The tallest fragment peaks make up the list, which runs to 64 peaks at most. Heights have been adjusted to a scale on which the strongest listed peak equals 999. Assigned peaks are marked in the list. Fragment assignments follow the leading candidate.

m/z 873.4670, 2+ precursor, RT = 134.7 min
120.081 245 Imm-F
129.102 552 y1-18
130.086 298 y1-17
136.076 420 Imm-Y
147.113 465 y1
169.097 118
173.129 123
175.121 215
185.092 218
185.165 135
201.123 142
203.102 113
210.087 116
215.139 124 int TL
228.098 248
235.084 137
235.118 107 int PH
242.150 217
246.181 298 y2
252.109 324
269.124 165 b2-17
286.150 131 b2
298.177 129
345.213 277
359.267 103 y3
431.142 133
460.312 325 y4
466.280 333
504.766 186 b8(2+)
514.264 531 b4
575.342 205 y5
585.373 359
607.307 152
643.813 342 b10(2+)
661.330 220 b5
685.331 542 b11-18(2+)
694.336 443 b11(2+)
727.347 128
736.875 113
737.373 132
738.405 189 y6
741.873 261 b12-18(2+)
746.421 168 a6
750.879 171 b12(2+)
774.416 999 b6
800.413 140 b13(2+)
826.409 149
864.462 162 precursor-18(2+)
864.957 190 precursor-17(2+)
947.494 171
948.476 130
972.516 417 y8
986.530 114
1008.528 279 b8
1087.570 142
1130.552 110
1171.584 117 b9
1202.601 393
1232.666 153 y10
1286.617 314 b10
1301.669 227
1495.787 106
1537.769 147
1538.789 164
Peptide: ERIDFLPHYDTLVK
Est. probability: 99%
Molecular formula: C81H124N20O23 | Matched intensity: 62% | Backbone bonds with an ion: 10 of 13 | Protein's organism: Homo sapiens | Precursor neutral mass: 1744.919 Da | Residues whose order the peaks leave open: E1-R2, I3-D4, P7-H8

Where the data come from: Sample origin: Homo sapiens. The sample: material: cell line; strain: OVCAR5. Protease for the digest: trypsin. The experiment used HCD for fragmentation.